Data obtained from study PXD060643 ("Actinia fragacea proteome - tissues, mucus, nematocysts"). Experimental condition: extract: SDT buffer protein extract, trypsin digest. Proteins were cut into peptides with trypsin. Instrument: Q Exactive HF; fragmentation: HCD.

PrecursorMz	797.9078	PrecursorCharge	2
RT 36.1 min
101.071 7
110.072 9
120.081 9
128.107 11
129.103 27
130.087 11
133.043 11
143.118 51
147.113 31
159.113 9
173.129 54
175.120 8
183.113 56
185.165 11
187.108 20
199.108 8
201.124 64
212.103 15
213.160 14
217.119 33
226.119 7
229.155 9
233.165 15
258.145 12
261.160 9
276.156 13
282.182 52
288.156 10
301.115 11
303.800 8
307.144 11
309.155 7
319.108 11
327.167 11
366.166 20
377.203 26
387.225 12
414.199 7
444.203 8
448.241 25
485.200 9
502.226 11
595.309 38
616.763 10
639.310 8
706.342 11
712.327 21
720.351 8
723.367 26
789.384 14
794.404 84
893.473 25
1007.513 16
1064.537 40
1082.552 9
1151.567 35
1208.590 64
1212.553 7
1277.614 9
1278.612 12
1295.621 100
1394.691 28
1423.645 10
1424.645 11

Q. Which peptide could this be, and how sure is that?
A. VTVSGSGNVAQFATEK
Match probability: 0.99

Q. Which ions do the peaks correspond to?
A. 147.113 -> y1 | 276.156 -> y2 | 377.203 -> y3 | 448.241 -> y4 | 595.309 -> y5 | 723.367 -> y6 | 794.404 -> y7 | 893.473 -> y8 | 1007.513 -> y9 | 1064.537 -> y10 | 1151.567 -> y11 | 1208.590 -> y12 | 1295.621 -> y13 | 1394.691 -> y14 | 201.124 -> b2 | 387.225 -> b4 | 129.103 -> y1-H2O | 130.087 -> y1-NH3 | 258.145 -> y2-H2O | 706.342 -> y6-NH3 | 1277.614 -> y13-H2O | 639.310 -> y13-H2O++ | 183.113 -> b2-H2O | 282.182 -> b3-H2O | 173.129 -> a2 | 159.113 -> internal-VS-CO | 187.108 -> internal-VS | 288.156 -> internal-TVS | 101.071 -> immonium Q | 120.081 -> immonium F | 1278.612 -> y13-H2O M+1

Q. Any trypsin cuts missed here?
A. None were missed.

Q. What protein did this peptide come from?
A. Glutamate dehydrogenase (LOC116301251, A0A6P8IH17, Actinia tenebrosa), residues 276 to 291.